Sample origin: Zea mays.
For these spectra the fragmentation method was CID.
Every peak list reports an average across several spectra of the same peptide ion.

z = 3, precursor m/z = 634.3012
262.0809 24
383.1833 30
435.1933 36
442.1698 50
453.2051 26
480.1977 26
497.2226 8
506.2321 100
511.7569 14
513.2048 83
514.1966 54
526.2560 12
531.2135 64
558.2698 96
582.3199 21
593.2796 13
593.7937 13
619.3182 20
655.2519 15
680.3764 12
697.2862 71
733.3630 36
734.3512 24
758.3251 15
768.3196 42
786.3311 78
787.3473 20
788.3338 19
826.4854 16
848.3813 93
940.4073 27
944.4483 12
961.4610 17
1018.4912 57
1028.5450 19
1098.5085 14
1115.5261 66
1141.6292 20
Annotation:
- 435.1933: y3
- 506.2321: y4
- 619.3182: y5
- 733.3630: y6
- 848.3813: y7
- 961.4610: y8
- 1018.4912: y9
- 1115.5261: y10
- 558.2698: y10++
- 593.7937: y11++
- 262.0809: b2
- 531.2135: b5
- 786.3311: b8
- 940.4073: b10
- 944.4483: y8-NH3
- 1098.5085: y10-NH3
- 442.1698: b4-H2O
- 513.2048: b5-H2O
- 514.1966: b5-NH3
- 697.2862: b7-H2O
- 768.3196: b8-H2O
- 383.1833: internal-PGLD
- 497.2226: internal-PGLDN
- 787.3473: b8 iso1
Proposed peptide: M[Oxidation]NPTAPSAPGLDNLAC[Carbamidomethyl]QK
Confidence: very strong
Elemental formula: C78H129N23O28S2 | Theoretical neutral mass: 1899.8819 Da | Bonds covered: 11 of 17 | Residues the ladder does not order: M1-N2, P3-A5, P6-S7, C16-K18